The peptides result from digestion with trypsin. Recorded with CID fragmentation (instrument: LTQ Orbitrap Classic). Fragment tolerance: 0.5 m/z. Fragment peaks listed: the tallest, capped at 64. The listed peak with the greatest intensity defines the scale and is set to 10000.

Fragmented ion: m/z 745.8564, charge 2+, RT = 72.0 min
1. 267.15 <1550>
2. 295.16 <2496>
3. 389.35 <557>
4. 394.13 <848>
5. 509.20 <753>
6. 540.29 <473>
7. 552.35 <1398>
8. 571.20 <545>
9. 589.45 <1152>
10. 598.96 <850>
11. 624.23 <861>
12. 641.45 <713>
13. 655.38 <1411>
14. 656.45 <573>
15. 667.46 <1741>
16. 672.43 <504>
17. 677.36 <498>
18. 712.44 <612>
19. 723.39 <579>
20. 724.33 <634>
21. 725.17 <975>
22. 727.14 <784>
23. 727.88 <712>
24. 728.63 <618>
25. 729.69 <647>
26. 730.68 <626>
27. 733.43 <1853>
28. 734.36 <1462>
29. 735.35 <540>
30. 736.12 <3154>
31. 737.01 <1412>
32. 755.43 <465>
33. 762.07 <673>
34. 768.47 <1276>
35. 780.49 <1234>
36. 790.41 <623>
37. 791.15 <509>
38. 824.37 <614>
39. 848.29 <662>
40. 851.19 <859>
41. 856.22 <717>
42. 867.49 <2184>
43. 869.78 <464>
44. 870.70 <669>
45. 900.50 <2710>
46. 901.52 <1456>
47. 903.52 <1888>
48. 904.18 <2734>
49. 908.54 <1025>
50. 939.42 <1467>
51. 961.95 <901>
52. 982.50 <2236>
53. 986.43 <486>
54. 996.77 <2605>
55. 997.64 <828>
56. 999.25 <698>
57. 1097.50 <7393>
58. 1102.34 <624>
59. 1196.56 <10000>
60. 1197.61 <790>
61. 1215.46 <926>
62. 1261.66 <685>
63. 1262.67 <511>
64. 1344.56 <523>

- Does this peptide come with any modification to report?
  Negative.

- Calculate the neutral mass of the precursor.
  Using (m/z − 1.00728) × 2, the mass is 1489.698 Da.

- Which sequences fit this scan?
  FFVDDSLDYIEK 0.99

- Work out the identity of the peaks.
  y10	1196.56
y9	1097.50
b2	295.16
y8	982.50
y7	867.49
y5	667.46
a2	267.15
b8	939.42
y4	552.35
y6	780.49
b10	1215.46
b5	624.23
y10^2	598.96
b3	394.13
b4	509.20
b7	824.37
y3	389.35
b11	1344.56
y11^2	672.43
y9-H2O^2	540.29

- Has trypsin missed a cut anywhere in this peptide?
  None present.

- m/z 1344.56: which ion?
  What appears at m/z 1344.56 is b11, namely the first 11 residues (FFVDDSLDYIE), charge 1+.

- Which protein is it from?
  Ribosome-binding factor A (rbfA, A0AB38UAG2), residues 93 to 104.

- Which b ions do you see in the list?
  b2, b3, b4, b5, b7, b8, b10 and b11.